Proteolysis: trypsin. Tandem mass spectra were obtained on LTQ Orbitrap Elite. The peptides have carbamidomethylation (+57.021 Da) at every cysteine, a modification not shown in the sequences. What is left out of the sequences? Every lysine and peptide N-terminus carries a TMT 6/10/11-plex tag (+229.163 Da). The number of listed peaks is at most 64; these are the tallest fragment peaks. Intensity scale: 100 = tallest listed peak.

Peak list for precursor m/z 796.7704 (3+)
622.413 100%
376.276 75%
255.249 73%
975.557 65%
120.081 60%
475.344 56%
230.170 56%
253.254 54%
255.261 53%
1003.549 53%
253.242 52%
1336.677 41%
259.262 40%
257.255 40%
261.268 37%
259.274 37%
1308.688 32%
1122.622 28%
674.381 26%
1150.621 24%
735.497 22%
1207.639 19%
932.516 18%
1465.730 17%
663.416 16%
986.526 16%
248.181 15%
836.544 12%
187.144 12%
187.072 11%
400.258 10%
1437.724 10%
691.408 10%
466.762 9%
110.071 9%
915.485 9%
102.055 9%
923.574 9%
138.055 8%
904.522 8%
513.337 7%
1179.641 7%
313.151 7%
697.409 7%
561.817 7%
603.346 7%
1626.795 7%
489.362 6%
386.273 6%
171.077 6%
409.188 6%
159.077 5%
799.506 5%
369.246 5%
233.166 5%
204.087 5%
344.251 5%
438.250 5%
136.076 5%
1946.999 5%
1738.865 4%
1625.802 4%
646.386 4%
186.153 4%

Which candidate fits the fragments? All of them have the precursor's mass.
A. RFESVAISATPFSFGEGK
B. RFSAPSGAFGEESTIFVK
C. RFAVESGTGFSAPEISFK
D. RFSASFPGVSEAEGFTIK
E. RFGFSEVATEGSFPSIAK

B
The counts of b and y ions that match are 2 for A, 16 for B, 2 for C, 5 for D and 2 for E.

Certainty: 99%
Assignments: 102.055: imm. E, 120.081: imm. F, 159.077: internal SA, 187.072: internal GE, 230.170: cleaved tag, 313.151: internal APSG, 376.276: y1, 386.273: b1, 438.250: b6++, 466.762: b7++, 475.344: y2, 603.346: b3-NH3, 622.413: y3, 663.416: a4, 674.381: b4-NH3, 691.408: b4, 735.497: y4, 836.544: y5, 904.522: a7, 915.485: b7-NH3, 923.574: y6, 932.516: b7, 975.557: a8, 986.526: b8-NH3, 1003.549: b8, 1122.622: a9, 1150.621: b9, 1179.641: a10, 1207.639: b10, 1308.688: a11, 1336.677: b11, 1437.724: a12, 1465.730: b12